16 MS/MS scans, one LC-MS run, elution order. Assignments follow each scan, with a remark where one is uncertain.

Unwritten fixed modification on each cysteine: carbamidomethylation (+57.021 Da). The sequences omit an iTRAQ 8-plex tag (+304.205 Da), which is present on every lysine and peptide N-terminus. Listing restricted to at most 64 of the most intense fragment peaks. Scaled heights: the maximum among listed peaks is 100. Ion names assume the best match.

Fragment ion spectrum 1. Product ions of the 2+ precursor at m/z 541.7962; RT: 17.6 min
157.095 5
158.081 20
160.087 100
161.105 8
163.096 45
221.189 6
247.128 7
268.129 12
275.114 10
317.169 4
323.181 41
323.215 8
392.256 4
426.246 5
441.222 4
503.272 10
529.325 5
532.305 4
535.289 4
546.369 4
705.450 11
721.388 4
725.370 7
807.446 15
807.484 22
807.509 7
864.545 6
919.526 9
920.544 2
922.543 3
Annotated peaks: no ion series assigned
Plausible peptides: no confident match
Observed mass: 1081.578 Da

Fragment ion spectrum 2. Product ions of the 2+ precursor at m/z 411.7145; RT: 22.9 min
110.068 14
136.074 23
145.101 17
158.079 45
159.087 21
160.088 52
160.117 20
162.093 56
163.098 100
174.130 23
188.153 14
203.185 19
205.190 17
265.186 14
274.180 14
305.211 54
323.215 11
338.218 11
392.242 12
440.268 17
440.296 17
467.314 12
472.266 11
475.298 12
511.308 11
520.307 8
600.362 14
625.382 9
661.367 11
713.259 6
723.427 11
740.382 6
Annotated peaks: no ion series assigned
Plausible peptides: no reliable match
Observed mass: 821.414 Da

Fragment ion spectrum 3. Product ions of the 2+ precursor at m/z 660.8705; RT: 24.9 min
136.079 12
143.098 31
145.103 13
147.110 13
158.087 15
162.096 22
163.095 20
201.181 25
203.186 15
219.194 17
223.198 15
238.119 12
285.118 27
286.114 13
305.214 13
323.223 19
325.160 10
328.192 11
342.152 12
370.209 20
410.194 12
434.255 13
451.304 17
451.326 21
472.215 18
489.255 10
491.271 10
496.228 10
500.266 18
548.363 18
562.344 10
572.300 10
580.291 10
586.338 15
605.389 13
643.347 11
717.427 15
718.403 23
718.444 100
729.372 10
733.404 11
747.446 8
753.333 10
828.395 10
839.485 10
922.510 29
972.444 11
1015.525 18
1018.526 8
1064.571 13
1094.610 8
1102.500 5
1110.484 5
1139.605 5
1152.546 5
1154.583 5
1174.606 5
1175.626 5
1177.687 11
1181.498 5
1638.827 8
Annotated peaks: no ion series assigned
Plausible peptides: unknown
Observed mass: 1319.726 Da

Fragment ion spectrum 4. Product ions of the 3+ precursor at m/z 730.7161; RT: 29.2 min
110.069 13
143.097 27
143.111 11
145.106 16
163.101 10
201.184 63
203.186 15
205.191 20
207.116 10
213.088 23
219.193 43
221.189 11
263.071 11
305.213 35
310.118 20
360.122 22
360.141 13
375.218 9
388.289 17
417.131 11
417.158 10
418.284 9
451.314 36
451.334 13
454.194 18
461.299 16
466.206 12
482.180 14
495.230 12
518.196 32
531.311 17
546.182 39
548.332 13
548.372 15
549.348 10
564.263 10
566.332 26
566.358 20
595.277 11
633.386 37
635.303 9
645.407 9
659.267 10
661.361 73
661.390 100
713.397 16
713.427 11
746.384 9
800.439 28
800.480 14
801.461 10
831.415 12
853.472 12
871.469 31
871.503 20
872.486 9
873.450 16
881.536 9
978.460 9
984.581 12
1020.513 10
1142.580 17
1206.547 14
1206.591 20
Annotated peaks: no ion series assigned
Plausible peptides: none found
Observed mass: 2189.126 Da

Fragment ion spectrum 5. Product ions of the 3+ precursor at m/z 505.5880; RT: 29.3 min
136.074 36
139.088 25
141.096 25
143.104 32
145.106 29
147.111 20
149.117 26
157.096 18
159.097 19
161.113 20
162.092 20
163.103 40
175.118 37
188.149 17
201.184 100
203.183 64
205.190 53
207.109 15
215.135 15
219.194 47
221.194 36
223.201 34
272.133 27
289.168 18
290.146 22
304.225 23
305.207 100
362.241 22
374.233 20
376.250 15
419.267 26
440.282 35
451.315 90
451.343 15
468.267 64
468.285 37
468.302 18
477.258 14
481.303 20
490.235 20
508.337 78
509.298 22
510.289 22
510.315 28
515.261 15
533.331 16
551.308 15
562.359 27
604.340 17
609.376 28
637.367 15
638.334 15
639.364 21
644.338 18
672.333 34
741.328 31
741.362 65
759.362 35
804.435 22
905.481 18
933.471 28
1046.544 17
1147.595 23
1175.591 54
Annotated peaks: no ion series assigned
Plausible peptides: none found
Observed mass: 1513.742 Da

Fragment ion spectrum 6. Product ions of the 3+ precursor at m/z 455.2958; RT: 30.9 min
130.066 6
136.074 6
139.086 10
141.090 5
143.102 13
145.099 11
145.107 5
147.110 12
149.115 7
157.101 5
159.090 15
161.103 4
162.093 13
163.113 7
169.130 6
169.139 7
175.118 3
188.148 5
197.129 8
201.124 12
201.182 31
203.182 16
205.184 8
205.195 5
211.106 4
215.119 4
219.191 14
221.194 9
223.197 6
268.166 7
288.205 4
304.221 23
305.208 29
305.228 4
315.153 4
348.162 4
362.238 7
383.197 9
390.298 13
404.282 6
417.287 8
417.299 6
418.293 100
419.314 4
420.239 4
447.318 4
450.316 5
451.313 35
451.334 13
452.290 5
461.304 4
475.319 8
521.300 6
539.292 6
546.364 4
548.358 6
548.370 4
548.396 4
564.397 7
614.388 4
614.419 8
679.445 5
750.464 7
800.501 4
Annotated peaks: 305.21 is whole tag, 390.30 is a1, 418.29 is b1, 451.31 is y1, 564.40 is y2, 614.42 is b3, 750.46 is y4
Plausible peptides: {"LPVADIK": 0.30, "IPVADIK": 0.05, "something unlisted": 0.65}
I/L variants: identical fragment masses.
Observed mass: 1362.866 Da

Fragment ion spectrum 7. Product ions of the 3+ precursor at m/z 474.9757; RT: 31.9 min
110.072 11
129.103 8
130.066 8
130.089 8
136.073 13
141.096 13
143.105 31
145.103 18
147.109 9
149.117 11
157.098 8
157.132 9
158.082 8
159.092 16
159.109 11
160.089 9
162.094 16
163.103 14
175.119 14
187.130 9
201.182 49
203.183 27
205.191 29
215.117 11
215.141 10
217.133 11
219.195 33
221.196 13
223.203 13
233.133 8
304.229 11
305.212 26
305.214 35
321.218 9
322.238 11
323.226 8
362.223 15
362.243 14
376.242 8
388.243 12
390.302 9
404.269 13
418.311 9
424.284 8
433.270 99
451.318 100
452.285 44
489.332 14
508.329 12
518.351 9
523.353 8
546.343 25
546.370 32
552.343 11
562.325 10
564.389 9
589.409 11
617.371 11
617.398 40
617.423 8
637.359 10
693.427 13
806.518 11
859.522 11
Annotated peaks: 305.21 is whole tag, 433.27 is b1, 451.32 is y1, 518.35 is a2, 589.41 is a3, 617.40 is b3, 806.52 is y4, 859.52 is b5
Plausible peptides: {"QLAIELK": 0.35, "something unlisted": 0.65}
Observed mass: 1421.905 Da

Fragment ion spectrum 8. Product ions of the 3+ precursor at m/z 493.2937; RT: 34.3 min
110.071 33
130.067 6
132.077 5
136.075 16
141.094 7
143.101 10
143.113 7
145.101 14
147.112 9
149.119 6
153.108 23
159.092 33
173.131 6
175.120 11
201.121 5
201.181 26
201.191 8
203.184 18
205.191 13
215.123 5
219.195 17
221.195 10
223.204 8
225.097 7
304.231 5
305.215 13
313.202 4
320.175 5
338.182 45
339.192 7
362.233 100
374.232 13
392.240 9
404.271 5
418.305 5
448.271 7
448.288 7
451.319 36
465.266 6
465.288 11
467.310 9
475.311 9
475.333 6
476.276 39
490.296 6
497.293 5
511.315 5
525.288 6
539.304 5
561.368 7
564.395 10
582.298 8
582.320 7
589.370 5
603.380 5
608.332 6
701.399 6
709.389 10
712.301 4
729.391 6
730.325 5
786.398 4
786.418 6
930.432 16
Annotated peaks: no ion series assigned
Plausible peptides: no confident match
Observed mass: 1476.859 Da

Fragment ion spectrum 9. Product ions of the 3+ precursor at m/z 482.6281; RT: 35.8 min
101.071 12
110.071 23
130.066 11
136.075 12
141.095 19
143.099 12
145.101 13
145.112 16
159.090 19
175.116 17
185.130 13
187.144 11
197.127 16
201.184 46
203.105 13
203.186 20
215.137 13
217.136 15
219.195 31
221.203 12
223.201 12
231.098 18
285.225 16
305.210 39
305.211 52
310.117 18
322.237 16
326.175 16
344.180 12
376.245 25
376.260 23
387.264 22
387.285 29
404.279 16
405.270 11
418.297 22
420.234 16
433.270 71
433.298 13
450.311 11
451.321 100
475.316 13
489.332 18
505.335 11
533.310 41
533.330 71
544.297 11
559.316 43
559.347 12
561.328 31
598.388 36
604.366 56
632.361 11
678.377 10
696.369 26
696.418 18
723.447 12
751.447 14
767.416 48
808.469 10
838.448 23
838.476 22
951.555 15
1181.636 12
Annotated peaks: 404.28 is b1, 451.32 is y1, 505.34 is a2, 533.33 is b2, 598.39 is y2, 604.37 is b3, 751.45 is b4
Plausible peptides: {"VEAFPFK": 0.60, "something unlisted": 0.40}
Observed mass: 1444.862 Da

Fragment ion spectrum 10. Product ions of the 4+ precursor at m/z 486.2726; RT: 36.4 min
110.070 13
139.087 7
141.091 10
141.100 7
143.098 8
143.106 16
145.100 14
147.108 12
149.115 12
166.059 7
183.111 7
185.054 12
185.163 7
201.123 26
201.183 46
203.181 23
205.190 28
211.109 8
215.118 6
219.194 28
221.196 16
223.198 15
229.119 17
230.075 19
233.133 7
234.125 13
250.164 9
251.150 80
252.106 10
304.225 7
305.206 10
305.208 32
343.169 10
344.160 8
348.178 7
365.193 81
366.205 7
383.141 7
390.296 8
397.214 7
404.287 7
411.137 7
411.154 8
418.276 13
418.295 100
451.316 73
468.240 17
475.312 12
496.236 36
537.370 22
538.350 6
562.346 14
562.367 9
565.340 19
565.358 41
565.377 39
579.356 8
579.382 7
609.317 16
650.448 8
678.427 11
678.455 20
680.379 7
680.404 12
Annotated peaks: no ion series assigned
Plausible peptides: not identified
Observed mass: 1941.061 Da

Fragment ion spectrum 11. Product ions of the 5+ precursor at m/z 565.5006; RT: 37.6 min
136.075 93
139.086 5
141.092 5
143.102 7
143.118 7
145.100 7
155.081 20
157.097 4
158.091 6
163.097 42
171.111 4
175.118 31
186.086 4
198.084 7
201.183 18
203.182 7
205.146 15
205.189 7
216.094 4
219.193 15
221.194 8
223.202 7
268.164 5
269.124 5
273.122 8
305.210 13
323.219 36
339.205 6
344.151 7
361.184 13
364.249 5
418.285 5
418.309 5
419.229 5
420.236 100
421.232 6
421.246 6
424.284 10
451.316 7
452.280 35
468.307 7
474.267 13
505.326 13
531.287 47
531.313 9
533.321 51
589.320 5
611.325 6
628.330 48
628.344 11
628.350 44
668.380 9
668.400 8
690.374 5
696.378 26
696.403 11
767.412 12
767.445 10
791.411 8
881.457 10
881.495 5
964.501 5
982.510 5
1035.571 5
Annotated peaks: no ion series assigned
Plausible peptides: no peptide assigned
Observed mass: 2822.467 Da

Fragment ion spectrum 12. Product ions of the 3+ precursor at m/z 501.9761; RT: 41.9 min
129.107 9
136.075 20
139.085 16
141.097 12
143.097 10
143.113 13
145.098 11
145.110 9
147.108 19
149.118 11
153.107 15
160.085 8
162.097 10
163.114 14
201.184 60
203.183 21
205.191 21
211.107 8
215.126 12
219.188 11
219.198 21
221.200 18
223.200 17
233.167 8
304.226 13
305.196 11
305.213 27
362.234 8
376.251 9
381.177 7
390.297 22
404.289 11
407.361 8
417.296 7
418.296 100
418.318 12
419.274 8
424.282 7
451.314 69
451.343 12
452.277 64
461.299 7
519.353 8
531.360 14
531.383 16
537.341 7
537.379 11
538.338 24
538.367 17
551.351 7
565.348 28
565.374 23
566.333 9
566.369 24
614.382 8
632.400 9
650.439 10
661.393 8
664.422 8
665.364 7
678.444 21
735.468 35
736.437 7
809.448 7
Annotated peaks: no ion series assigned
Plausible peptides: unidentified
Observed mass: 1502.906 Da

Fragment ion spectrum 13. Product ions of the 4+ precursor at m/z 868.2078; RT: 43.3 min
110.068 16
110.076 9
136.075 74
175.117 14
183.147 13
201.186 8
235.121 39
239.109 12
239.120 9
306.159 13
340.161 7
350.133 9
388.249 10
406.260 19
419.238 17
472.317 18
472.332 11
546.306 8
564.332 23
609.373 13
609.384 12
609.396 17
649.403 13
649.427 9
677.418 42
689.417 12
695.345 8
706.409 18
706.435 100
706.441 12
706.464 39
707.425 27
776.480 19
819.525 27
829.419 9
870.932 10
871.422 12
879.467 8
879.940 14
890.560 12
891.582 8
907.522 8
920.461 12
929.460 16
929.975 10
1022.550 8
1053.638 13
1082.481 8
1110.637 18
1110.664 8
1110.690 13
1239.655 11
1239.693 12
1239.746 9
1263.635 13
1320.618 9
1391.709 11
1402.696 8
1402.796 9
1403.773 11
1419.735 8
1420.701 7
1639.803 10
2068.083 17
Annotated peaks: no ion series assigned
Plausible peptides: no confident match
Observed mass: 3468.802 Da

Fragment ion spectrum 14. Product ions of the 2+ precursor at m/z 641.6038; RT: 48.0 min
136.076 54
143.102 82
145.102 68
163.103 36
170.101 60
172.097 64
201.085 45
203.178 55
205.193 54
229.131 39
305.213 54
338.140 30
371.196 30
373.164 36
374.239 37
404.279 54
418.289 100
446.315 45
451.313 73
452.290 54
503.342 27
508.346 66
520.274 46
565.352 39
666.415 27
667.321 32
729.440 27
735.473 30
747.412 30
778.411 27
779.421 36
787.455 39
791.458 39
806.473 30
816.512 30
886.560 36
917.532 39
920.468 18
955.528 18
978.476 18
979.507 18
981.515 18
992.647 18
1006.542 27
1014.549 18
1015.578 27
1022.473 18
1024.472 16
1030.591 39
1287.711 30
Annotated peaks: no ion series assigned
Plausible peptides: none found
Observed mass: 1281.193 Da

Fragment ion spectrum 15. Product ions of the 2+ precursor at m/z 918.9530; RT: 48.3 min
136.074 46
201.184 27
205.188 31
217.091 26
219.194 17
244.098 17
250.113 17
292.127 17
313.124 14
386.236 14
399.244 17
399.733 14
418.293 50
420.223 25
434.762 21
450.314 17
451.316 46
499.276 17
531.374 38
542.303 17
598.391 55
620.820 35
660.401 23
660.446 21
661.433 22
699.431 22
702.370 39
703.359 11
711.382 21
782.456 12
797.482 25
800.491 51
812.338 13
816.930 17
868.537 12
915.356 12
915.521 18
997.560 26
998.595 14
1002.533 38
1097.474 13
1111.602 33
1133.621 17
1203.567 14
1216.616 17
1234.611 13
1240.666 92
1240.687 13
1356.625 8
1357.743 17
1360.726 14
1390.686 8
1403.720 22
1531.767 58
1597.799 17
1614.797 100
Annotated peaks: no ion series assigned
Plausible peptides: unidentified
Observed mass: 1835.891 Da

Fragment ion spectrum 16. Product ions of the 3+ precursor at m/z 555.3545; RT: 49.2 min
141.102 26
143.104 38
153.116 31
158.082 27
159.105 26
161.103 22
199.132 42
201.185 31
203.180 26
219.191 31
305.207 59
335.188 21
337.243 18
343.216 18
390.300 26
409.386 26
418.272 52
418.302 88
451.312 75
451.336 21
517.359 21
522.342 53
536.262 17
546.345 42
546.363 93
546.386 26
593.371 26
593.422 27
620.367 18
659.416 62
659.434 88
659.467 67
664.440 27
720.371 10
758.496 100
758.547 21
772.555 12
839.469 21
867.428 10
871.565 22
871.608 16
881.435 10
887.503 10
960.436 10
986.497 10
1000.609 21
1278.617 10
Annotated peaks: 390.30 is a1, 418.30 is b1, 451.31 is y1, 546.36 is b2, 659.43 is b3, 664.44 is y4, 758.50 is b4, 871.61 is b5
Plausible peptides: {"LQLVLEAAAK": 0.45, "something unlisted": 0.55}
Observed mass: 1663.042 Da

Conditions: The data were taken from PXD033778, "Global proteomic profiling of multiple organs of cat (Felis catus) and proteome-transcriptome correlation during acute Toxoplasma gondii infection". Organism: Felis catus. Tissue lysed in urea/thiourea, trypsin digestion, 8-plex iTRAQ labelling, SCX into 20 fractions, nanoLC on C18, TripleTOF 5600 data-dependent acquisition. Sample conditions: time: 7 days post-infection. Proteins were cut into peptides with trypsin. Spectra were acquired on TripleTOF 5600.